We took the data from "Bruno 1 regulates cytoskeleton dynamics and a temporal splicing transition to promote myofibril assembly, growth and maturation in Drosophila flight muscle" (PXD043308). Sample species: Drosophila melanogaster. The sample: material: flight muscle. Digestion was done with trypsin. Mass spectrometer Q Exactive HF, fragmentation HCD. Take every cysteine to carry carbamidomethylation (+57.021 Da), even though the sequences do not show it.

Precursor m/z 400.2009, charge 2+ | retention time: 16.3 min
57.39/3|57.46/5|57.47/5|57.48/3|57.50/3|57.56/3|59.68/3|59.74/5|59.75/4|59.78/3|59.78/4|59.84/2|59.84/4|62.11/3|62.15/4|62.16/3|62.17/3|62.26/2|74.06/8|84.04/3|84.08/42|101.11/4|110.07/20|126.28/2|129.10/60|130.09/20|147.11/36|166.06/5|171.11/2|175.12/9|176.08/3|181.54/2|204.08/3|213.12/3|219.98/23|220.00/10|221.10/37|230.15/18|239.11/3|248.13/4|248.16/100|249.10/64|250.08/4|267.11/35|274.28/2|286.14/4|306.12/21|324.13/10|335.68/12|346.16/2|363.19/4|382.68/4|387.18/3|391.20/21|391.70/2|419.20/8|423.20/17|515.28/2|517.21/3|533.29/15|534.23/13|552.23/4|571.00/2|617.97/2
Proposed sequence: EHGLDTK
Assignment confidence: 99%
Mods: none
Theoretical neutral mass: 798.3872 Da
Error: +0.1 ppm
Explained intensity: 72%
Measured neutral mass: 798.387 Da
Stretches of unproven order: none
Peak assignments: 74.06 immonium T, 84.04 immonium E-H2O, 84.08 immonium K-NH3, 101.11 immonium K, 110.07 immonium H, 129.10 y1-H2O, 130.09 y1-NH3, 147.11 y1, 171.11 GL internal, 230.15 y2-H2O, 239.11 a2, 248.16 y2, 249.10 b2-H2O, 267.11 b2, 286.14 GLD internal, 306.12 b3-H2O, 324.13 b3, 335.68 y6 2+, 346.16 y3-NH3, 363.19 y3, 387.18 GLDT internal, 419.20 b4-H2O, 423.20 HGLD internal, 515.28 y5-H2O, 533.29 y5, 534.23 b5-H2O